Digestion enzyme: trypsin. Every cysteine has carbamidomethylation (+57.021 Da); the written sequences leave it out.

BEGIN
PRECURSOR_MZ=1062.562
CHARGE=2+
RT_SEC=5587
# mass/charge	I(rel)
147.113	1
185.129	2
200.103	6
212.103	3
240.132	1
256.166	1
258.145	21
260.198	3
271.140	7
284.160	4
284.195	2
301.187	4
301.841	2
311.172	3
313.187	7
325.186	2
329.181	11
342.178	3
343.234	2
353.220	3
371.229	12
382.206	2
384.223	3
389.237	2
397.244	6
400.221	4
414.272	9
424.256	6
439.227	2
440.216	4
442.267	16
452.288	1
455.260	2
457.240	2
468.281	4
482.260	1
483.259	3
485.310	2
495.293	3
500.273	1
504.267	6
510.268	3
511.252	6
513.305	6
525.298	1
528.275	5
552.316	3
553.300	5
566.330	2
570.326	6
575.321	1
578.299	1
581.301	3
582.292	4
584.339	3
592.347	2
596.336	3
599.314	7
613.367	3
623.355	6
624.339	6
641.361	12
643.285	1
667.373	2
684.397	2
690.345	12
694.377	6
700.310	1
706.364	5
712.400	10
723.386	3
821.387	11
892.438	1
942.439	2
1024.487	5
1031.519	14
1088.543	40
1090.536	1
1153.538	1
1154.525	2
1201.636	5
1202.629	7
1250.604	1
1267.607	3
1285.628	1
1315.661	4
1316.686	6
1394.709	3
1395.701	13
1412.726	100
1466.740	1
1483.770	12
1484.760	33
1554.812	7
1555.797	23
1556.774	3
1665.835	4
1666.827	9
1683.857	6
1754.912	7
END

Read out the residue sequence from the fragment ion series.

Precursor (2+) at m/z 1062.562: neutral mass 2123.109 Da.

y fragments, read from the C-terminus, starting with one water and one proton (19.018):
y1 147.113: +128.095 = K
y2 260.198: +113.085 = L/I
y3 389.237: +129.039 = E
y4 504.267: +115.030 = D
y5 690.345: +186.078 = W
y6 821.387: +131.042 = M
y8 1031.519: +210.132 = a gap (could be L/I + P, in either order)
y9 1088.543: +57.024 = G
y10 1201.636: +113.093 = L/I
y11 1315.661: +114.025 = N
y12 1412.726: +97.065 = P
y13 1483.770: +71.044 = A
y14 1554.812: +71.042 = A
Between the last y ion and the whole peptide (MH+): 569.30 = a stretch that the mass alone does not identify

b ladder, read from the N-terminal end, beginning with a proton (1.007):
b 258.145: +257.138 = a gap (could be E + K, or R + T, in either order)
b 371.229: +113.084 = L/I
b 442.267: +71.038 = A
b 570.326: +128.059 = Q
b 641.361: +71.035 = A
b 712.400: +71.039 = A

Sequence with mass gaps: <257.138>LAQAAPNLG<210.132>MWDELK. Each L may be isoleucine.

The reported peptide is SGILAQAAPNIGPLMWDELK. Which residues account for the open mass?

Gap 257.138 -> SGI (257.138)
Gap 210.132 -> PL (210.137)
Calculated mass 2123.109 Da; observed 2123.109 Da.

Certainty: 99%
Fragment annotation:
y1	147.113
internal LA	185.129
internal AQ	200.103
internal PN	212.103
b3-18	240.132
b3	258.145
y2	260.198
internal AQA	271.140
internal GIL	284.195
internal LAQ	313.187
internal PNI	325.186
internal AQAA	342.178
a4	343.234
b4-18	353.220
b4	371.229
internal PNIG	382.206
internal LAQA	384.223
y3	389.237
a5	414.272
b5-18	424.256
b5	442.267
y4	504.267
b6-18	552.316
b6-17	553.300
b6	570.326
internal PNIGPL	592.347
a7	613.367
b7-18	623.355
b7-17	624.339
b7	641.361
y5	690.345
b8	712.400
y6	821.387
y8	1031.519
y9	1088.543
y10	1201.636
y10 M+1	1202.629
y11	1315.661
y12-18	1394.709
y12-17	1395.701
y12	1412.726
y13-17	1466.740
y13	1483.770
y14	1554.812
y15-17	1665.835